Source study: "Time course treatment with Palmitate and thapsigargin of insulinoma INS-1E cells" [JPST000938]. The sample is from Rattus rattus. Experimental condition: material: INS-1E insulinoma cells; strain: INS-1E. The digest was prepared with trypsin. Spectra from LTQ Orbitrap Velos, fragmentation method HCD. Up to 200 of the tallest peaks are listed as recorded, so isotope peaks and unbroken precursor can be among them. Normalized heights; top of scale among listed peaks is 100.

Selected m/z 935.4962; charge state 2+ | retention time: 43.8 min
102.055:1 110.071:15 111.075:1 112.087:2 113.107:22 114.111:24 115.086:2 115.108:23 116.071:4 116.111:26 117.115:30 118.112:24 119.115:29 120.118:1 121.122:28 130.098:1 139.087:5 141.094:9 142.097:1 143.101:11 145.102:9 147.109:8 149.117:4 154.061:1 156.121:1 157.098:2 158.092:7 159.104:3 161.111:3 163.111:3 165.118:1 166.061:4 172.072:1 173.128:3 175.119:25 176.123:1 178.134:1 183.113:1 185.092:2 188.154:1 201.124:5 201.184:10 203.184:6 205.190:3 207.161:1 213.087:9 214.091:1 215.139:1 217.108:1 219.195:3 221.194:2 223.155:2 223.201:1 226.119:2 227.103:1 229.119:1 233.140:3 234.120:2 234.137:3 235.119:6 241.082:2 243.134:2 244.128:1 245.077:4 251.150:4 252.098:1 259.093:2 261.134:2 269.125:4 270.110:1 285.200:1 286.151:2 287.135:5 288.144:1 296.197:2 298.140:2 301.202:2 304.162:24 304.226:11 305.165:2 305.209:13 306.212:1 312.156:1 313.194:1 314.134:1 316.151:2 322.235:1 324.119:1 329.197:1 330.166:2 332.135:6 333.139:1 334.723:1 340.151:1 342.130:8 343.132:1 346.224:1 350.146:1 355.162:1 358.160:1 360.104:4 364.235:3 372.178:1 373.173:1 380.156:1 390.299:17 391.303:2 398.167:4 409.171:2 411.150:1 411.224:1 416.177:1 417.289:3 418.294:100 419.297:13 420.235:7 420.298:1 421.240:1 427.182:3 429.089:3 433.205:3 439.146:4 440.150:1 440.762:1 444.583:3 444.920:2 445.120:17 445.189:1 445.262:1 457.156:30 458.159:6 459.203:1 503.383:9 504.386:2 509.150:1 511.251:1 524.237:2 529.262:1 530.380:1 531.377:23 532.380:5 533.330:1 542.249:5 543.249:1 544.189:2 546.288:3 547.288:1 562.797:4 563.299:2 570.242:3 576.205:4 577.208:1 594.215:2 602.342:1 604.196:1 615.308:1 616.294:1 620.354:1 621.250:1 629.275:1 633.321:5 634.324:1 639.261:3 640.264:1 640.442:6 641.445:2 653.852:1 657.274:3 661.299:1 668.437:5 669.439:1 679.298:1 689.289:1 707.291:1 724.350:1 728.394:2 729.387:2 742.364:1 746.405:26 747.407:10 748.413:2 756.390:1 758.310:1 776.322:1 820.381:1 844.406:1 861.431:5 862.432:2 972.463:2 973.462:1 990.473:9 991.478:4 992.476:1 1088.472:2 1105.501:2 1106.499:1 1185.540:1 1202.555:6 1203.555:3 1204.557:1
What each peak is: y1 +R = 175.119; y2 +E = 304.162; y3 +E = 433.205; y4 +L = 546.288; y5 +S = 633.321; y6 +I = 746.405; y7 +D = 861.431; y8 +E = 990.473; y9 +D = 1105.501; y10 +P = 1202.555; b1 +[iTRAQ8plex]-L = 418.294; b2 +I = 531.377; b3 +H = 668.437; b7++ = 562.797; y1-NH3 = 158.092; y2-H2O = 286.151; y2-NH3 = 287.135; y3-NH3 = 416.177; y4-NH3 = 529.262; y5-H2O = 615.308; y5-NH3 = 616.294; y6-H2O = 728.394; y7-NH3 = 844.406; y8-H2O = 972.463; y9-NH3 = 1088.472; y11-H2O++ = 661.299; b9-H2O++ = 653.852; a1 = 390.299; a2 = 503.383; a3 = 640.442; int. IS-CO = 173.128; int. IS-H2O = 183.113; int. PD-CO = 185.092; int. IS = 201.124; int. PD = 213.087; int. LE-CO = 215.139; int. IH-CO = 223.155; int. DI = 229.119; int. HP = 235.119; int. EE-H2O = 241.082; int. LE = 243.134; int. DE = 245.077; int. IH = 251.150; int. EE = 259.093; int. DIS-H2O = 298.140; int. SLE-H2O = 312.156; int. DIS = 316.151; int. PDE-H2O = 324.119; int. SLE = 330.166; int. EDI-H2O = 340.151; int. PDE = 342.130; int. HPD = 350.146; int. EDI = 358.160; int. DED = 360.104; int. LEE = 372.178; int. EDIS = 445.189; int. PDED = 457.156; int. SLEE = 459.203; int. PDEDI = 570.242; int. PDEDIS = 657.274; Imm-E = 102.055; Imm-H = 110.071; Imm-R-NH3 = 112.087; cleaved tag = 305.209; tag reporter = 113.107; tag reporter = 114.111; tag reporter = 115.108; tag reporter = 116.111; tag reporter = 117.115; tag reporter = 118.112; tag reporter = 119.115; tag reporter = 120.118; tag reporter = 121.122; Imm-H 13C = 111.075; y1 13C = 176.123; int. PD 13C = 214.091; y2-NH3 13C = 288.144; y2 13C = 305.165; cleaved tag 13C = 306.212; int. PDE 13C = 343.132; a1 13C = 391.303; b1 13C = 419.297; b1 13C2 = 420.298; int. PDED 13C = 458.159; a2 13C = 504.386; b2 13C = 532.380; y4 13C = 547.288; b7++ 13C = 563.299; y5 13C = 634.324; a3 13C = 641.445; b3 13C = 669.439; y6-H2O 13C = 729.387; y6 13C = 747.407; y6 13C2 = 748.413; y7 13C = 862.432; y8-H2O 13C = 973.462; y8 13C = 991.478; y8 13C2 = 992.476; y9 13C = 1106.499; y10 13C = 1203.555; y10 13C2 = 1204.557
Suggested sequence: [iTRAQ8plex]-LIHPDEDISLEER
Assignment confidence: 99%
PTMs: an iTRAQ 8-plex tag on the N-terminus
Elemental formula: C74[13C]7H132N21[15N]O28
Calculated mass: 1868.9787 Da
Explained intensity: 75%
Bonds covered: 12 of 12
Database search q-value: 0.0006
Measured neutral mass: 1868.978 Da
Order not shown by the fragments: none